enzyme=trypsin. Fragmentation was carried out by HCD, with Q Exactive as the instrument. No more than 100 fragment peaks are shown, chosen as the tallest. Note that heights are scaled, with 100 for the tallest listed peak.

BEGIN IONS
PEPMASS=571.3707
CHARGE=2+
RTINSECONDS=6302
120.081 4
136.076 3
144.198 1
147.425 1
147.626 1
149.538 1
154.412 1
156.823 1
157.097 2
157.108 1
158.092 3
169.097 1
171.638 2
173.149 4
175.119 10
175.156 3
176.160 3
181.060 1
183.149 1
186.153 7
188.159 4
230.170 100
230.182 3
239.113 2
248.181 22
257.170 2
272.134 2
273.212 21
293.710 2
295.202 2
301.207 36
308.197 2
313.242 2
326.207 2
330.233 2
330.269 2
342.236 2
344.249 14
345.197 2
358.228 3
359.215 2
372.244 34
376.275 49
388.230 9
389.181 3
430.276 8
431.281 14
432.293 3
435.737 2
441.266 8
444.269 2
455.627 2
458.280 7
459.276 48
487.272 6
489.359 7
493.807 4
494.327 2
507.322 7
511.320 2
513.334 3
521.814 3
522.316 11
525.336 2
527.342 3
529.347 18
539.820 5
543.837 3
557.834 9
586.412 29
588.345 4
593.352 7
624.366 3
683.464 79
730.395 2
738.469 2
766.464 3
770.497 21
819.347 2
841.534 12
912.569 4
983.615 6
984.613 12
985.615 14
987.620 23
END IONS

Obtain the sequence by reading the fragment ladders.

At charge 2+, a precursor m/z of 571.3707 gives a neutral mass of 1140.727 Da.

Starting from water plus a proton (19.018), the y series reads from the C-terminus:
y1 376.275: +357.257 = K(+229.16)
y2 489.359: +113.084 = L/I
y3 586.412: +97.053 = P
y4 683.464: +97.052 = P
y5 770.497: +87.033 = S
y6 841.534: +71.037 = A
What remains between the final y ion and the whole peptide (MH+)? 300.20 = A with the terminal +229.16

b series from the N-terminal end, starting value H+ (1.007):
b1 301.207: +300.200 = A with the terminal +229.16
b2 372.244: +71.037 = A
b3 459.276: +87.032 = S
b? 766.464: +307.188 = unidentified residues
From the final b ion to the whole peptide (MH+ minus water): 357.26 = K(+229.16)

The peptide in the match is [TMT6plex]-AASPPLK[TMT6plex], at 1140.727 Da by calculation. Caveat: nothing in these steps tells L from I.

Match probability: 99%
Annotated peaks: 230.170 is whole tag, 273.212 is a1, 301.207 is b1, 308.197 is int. PPL, 342.236 is y4++, 344.249 is a2, 372.244 is b2, 376.275 is y1, 431.281 is a3, 441.266 is b3-H2O, 459.276 is b3, 489.359 is y2, 586.412 is y3, 683.464 is y4, 738.469 is a6, 766.464 is b6, 770.497 is y5, 841.534 is y6